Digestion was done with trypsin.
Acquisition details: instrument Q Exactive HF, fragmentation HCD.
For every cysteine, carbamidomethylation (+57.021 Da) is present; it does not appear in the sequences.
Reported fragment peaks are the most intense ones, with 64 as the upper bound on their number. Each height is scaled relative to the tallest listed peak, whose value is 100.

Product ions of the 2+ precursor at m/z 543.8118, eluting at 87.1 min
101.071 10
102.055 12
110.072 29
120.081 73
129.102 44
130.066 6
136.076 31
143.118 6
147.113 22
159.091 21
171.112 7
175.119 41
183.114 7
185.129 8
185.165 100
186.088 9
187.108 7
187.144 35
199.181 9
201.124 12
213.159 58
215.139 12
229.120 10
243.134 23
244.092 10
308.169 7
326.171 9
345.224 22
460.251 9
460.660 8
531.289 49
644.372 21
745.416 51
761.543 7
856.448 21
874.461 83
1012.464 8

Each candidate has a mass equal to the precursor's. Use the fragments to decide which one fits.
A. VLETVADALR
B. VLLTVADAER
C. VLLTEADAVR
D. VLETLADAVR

The answer is D. Match counts for b and y ions: 5 for A, 3 for B, 6 for C and 8 for D.

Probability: 99%
Peaks accounted for: [(102.06, "imm. E"), (143.12, "internal AV-CO"), (171.11, "internal AV"), (175.12, "y1"), (185.13, "internal LA"), (185.17, "a2"), (187.14, "internal TL-CO"), (213.16, "b2"), (215.14, "internal TL"), (243.13, "internal LE"), (345.22, "y3"), (460.25, "y4"), (531.29, "y5"), (644.37, "y6"), (745.42, "y7"), (856.45, "y8-H2O"), (874.46, "y8")]